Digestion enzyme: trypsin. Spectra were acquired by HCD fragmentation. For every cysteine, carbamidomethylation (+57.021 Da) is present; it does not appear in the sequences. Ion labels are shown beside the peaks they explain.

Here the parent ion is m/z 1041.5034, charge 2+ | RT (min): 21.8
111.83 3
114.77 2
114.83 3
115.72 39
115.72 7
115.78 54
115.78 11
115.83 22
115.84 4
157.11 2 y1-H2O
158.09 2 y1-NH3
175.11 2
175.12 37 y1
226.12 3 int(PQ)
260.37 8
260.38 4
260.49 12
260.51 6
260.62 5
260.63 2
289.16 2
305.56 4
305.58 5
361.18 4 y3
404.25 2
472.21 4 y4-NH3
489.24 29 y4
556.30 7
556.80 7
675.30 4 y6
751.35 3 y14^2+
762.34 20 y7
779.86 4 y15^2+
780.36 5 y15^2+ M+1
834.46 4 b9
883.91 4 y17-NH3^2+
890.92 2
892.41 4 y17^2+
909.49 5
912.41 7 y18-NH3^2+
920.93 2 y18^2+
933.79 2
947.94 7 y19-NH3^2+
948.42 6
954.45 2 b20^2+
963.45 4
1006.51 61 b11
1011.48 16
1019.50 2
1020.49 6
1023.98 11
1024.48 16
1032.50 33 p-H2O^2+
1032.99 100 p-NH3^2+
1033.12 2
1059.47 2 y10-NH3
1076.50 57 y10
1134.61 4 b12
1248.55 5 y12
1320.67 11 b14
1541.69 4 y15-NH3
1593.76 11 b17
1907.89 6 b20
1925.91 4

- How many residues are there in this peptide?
  It contains 21 residues.

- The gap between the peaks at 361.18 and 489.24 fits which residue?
  A residue mass of 128.06, that of glutamine (Q), matches the observed gap of 128.06.

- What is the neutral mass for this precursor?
  Mass (neutral) 2080.992 Da, computed as (m/z − 1.00728) × 2.

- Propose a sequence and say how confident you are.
  GIAGPQGPRGDKGESGEQGER (0.99)

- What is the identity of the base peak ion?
  That peak, m/z 1032.99, is p-NH3^2+: the whole peptide after loss of ammonia.

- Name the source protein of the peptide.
  Collagen alpha-1(II) chain (Col2a1, P28481), residues 1107 to 1127.

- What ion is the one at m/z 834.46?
  m/z: 834.46 | Ion: b9 | Description: the first 9 residues (GIAGPQGPR), charge 1+

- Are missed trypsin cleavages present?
  The peptide has 2, after R9 and K12.